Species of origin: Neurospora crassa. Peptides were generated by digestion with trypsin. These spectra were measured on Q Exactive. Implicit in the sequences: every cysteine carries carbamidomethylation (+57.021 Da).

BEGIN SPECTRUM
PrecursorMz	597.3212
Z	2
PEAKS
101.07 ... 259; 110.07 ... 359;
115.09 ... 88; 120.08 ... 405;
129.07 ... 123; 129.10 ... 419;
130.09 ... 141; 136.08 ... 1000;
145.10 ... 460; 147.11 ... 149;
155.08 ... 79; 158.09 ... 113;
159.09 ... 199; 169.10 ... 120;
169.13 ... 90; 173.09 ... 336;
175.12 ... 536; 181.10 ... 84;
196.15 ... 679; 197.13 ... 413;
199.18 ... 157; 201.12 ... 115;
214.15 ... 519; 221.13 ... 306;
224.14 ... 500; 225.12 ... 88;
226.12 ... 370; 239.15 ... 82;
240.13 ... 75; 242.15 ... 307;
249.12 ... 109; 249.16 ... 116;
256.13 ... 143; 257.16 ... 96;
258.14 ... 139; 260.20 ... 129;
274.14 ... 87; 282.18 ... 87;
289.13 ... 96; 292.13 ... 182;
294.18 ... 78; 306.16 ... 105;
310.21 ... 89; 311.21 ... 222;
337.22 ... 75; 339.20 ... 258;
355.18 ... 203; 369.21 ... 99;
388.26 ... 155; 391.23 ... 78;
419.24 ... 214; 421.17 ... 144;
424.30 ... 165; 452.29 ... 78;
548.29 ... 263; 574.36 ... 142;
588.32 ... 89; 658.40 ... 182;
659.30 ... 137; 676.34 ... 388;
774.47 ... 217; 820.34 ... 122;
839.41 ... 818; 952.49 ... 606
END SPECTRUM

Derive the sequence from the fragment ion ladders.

The neutral mass of the precursor (m/z 597.3212, 2+) is 1192.628 Da.

y ladder as read from the C-terminus, with water plus a proton (19.018) as the base:
y1 175.12: +156.10 = R
y2 306.16: +131.04 = M
y3 419.24: +113.08 = L/I
y4 548.29: +129.05 = E
y5 676.34: +128.05 = Q
y6 839.41: +163.07 = Y
y7 952.49: +113.08 = L/I
Subtract the last y ion from the whole peptide (MH+): 241.15 = a gap that could be L/I + Q

Partial sequence: [241.15 Da]LYQELMR. L = Leu or Ile.

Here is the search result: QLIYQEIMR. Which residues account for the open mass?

241.15: QL, 241.143 by calculation
The whole peptide comes to 1192.627 Da, against 1192.628 measured.

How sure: 0.99
Explained peaks: a1 at 101.07; Imm-Y at 136.08; y1-17 at 158.09; y1 at 175.12; a2 at 214.15; b2-18 at 224.14; b2-17 at 225.12; b2 at 242.15; y2-17 at 289.13; int YQ at 292.13; y2 at 306.16; b3-18 at 337.22; y3 at 419.24; int YQE at 421.17; y4 at 548.29; prec-18^2+ at 588.32; y5 at 676.34; y6 at 839.41; y7 at 952.49